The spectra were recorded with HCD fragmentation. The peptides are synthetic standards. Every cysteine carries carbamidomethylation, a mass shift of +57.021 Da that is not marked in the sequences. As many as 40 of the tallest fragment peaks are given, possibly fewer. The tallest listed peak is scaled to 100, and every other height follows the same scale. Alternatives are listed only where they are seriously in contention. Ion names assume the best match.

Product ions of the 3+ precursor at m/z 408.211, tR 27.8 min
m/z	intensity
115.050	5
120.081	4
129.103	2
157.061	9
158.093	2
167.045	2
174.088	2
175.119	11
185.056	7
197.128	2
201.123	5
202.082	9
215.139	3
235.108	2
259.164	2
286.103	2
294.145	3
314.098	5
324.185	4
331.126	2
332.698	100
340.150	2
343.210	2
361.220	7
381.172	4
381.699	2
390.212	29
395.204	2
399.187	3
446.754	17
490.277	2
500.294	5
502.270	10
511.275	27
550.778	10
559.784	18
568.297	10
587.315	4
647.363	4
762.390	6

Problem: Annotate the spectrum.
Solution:
175.119 y1 +R
361.220 y3 +SV
259.164 y4 2+ +R
332.698 y5 2+ +F
390.212 y6 2+ +D
446.754 y7 2+ +L
511.275 y8 2+ +E
568.297 y9 2+ +N
202.082 b2 +SN
331.126 b3 +E
158.093 y1-NH3
343.210 y3-H2O
500.294 y4-NH3
647.363 y5-NH3
324.185 y5-NH3 2+
762.390 y6-NH3
381.699 y6-NH3 2+
502.270 y8-H2O 2+
559.784 y9-NH3 2+
185.056 b2-NH3
314.098 b3-NH3
174.088 a2
490.277 int(FRSV)
120.081 imm F

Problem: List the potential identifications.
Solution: SNELDFRSVR [confident, 99%]

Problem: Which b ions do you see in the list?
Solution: b2 and b3.